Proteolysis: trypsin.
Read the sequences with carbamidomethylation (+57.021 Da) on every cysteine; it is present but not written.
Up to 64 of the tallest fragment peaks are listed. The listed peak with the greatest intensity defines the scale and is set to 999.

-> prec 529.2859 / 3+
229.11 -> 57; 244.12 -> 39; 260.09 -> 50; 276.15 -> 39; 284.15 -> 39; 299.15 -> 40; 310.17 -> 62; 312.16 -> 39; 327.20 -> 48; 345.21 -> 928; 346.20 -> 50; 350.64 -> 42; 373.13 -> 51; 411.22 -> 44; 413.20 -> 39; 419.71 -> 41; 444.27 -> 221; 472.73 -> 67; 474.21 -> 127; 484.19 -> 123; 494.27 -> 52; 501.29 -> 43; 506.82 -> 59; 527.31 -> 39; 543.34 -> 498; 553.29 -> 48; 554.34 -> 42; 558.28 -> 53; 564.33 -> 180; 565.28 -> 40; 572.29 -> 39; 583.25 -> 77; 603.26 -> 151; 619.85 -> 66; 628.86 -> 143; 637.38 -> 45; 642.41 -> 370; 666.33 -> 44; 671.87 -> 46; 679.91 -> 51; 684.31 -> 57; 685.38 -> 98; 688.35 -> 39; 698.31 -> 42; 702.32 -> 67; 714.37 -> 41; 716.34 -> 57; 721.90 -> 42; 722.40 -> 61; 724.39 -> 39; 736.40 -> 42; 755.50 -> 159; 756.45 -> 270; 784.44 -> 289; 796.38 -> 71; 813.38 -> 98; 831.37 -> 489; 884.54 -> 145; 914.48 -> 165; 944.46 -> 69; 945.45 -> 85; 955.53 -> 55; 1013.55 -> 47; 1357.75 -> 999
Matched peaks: 1357.75 -> y12+ | 345.21 -> y3+ | 543.34 -> y5+ | 831.37 -> b7+ | 642.41 -> y6+ | 444.27 -> y4+ | 564.33 -> y10++ | 755.50 -> y7+ | 884.54 -> y8+ | 628.86 -> y11++ | 474.21 -> internal TEDK | 944.46 -> b8+ | 472.73 -> b8++ | 702.32 -> b6+ | 619.85 -> y11-H2O++ | 506.82 -> y9++ | 229.11 -> b2+ | 684.31 -> b6-H2O+ | 327.20 -> y3-H2O+ | 312.16 -> b3-H2O+
Hits:
* DLTEDKEIVVVPTK, 0.99
Modified residues: none
Molecular formula: C70H120N16O25
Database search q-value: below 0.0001
Observed mass: 1584.836 Da
Order taken from the database: D1-L2, P12-K14